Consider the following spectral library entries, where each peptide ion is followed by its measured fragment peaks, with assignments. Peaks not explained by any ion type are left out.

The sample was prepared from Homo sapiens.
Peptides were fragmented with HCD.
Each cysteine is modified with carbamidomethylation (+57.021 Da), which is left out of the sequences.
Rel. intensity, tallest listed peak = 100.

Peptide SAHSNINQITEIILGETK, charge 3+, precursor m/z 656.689
110.072 <12> H immonium
129.103 <9> y1-H2O
147.114 <8> y1
197.130 <9> int(IT-H2O)
199.182 <10> int(II-CO)
203.105 <9> int(TE-CO)
215.141 <11> int(IT)
227.177 <9> int(II)
231.099 <24> int(TE)
243.110 <10> int(NQ)
243.136 <7> int(EI)
248.162 <36> y2
296.137 <13> b3
300.158 <6> int(LGE)
326.172 <8> int(ITE-H2O)
344.184 <21> int(ITE)
354.162 <8> b7-NH3^2
359.195 <10> y3-H2O
362.675 <20> b7^2
377.207 <7> y3
417.700 <7> b8-H2O^2
418.192 <22> b8-NH3^2
426.705 <35> b8^2
434.228 <66> y4
452.226 <16> int(HSNI)
457.269 <13> int(ITEI)
479.203 <10> b5-H2O
483.248 <9> b9^2
497.214 <23> b5
524.767 <12> b10-H2O^2
533.773 <12> b10^2
547.313 <63> y5
582.304 <9> a6
589.288 <13> b11-H2O^2
610.299 <41> b6
660.398 <61> y6
724.343 <37> b7
773.483 <41> y7
835.378 <17> b8-NH3
852.401 <76> b8
902.528 <34> y8
965.488 <15> b9
1003.575 <100> y9
1116.666 <13> y10
1195.579 <11> b11
Confidence: 99%